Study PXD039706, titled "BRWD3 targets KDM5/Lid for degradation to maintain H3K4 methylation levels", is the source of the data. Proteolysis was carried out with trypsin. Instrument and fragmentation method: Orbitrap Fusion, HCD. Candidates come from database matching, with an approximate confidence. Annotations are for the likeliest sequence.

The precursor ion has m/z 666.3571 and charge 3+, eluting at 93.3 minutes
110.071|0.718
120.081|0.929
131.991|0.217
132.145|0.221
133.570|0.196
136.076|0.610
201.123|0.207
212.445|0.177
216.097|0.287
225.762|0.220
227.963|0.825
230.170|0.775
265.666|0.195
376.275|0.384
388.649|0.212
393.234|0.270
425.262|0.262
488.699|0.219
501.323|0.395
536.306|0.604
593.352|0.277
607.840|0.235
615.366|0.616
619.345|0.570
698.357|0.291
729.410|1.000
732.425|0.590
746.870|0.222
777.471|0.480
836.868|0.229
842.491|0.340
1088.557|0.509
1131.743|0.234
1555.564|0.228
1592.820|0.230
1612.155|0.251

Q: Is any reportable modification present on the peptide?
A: Yes. On the peptide: a TMT 6/10/11-plex tag on the N-terminus, oxidation on M11, carbamidomethylation on C12 and a TMT 6/10/11-plex tag on K13.

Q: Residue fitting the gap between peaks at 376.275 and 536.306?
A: Spacing 160.031 -> cysteine (C) with carbamidomethylation, residue mass 160.031.

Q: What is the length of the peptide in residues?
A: 13 amino acid residues.

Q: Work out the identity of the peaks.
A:
230.170 → cleaved tag
376.275 → y1
501.323 → b3
536.306 → y2
615.366 → b4
619.345 → y3-CH4SO
729.410 → b5
732.425 → y4-CH4SO
842.491 → b6
1088.557 → b8

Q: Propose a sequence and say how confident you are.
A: (+229.16)-ASLNNLMDILM(+15.99)C(+57.02)K(+229.16)
How sure: secure, 98%

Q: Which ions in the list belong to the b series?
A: b3, b4, b5, b6 and b8.